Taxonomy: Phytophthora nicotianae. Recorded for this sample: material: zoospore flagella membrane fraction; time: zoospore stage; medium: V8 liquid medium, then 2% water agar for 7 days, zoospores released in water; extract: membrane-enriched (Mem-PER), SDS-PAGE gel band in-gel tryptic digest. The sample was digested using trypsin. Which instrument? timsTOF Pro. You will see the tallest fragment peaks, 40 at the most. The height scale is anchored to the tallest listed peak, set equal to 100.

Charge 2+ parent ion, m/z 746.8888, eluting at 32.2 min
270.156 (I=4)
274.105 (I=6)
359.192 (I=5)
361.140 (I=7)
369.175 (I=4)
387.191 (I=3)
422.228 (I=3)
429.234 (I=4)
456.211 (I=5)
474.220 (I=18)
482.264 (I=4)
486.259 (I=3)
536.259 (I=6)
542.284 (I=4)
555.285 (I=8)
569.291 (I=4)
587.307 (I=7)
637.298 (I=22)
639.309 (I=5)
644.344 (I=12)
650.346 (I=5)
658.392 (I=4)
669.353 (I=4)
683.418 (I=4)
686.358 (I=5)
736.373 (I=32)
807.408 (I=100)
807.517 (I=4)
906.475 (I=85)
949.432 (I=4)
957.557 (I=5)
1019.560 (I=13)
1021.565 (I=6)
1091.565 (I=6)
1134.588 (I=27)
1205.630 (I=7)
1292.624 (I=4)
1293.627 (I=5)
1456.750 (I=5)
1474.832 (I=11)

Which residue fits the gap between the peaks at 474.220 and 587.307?
Delta = 113.087; match: leucine or isoleucine (L/I) (residue mass 113.084).

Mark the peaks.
[(274.105, "internal SAD"), (359.192, "b4"), (361.140, "internal SSAD"), (387.191, "internal SADI"), (456.211, "b5-18"), (474.220, "b5"), (536.259, "y4"), (569.291, "b6-18"), (587.307, "b6"), (637.298, "y5"), (736.373, "y6"), (807.408, "y7"), (906.475, "y8"), (1019.560, "y9"), (1134.588, "y10"), (1205.630, "y11")]

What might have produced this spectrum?
#1 LSSADIVAVTTEMR, probability 99%

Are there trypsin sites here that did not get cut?
Zero missed sites.

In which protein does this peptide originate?
Cation-transporting P-type ATPase N-terminal domain-containing protein (L916_05273, W2JFA5), residues 13 to 26; it is shared, with other genes numbering 2.